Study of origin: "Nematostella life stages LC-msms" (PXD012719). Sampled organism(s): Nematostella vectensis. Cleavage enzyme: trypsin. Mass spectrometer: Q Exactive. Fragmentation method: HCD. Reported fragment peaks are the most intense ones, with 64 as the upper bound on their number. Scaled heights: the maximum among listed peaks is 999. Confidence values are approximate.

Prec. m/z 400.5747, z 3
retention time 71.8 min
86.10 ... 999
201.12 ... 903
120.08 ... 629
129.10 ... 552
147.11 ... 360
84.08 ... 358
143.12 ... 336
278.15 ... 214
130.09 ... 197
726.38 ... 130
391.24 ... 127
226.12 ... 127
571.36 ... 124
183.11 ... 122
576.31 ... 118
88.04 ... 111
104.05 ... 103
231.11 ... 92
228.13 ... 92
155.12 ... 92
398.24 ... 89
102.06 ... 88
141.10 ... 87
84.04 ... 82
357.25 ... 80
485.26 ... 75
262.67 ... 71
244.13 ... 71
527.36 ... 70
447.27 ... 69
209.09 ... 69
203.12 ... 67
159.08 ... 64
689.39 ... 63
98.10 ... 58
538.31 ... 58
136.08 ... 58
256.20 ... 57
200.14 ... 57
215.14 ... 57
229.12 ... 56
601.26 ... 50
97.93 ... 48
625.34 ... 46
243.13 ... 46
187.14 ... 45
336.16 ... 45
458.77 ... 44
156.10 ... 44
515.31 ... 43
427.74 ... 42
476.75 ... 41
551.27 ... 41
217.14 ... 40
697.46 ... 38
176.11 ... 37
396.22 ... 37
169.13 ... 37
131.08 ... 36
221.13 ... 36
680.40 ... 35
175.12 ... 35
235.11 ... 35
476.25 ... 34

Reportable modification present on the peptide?
Yes. Mods: carbamidomethylation on the N-terminus.

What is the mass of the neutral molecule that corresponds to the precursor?
1198.702 Da, the result of (m/z minus 1.00728) times 3.

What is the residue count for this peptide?
Number of residues: 10.

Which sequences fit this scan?
1) (cam)-ILNLIESGRK (90%)

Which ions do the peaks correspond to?
84.04 imm. E-H2O, 84.08 imm. K-NH3, 86.10 imm. L/I, 102.06 imm. E, 129.10 y1-H2O, 130.09 y1-NH3, 143.12 a1, 147.11 y1, 256.20 a2, 398.24 b3, 447.27 y4, 458.77 y8^2, 515.31 y9^2, 576.31 y5, 689.39 y6

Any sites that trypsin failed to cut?
1; cleavage was missed after R9.

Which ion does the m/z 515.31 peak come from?
Peak m/z 515.31 -> y9^2: the last 9 residues (LNLIESGRK), charge 2+.

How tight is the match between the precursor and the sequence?
The calculated m/z is 400.5751, so the error is -0.9 ppm.

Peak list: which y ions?
y1, y4, y5, y6, y8 and y9.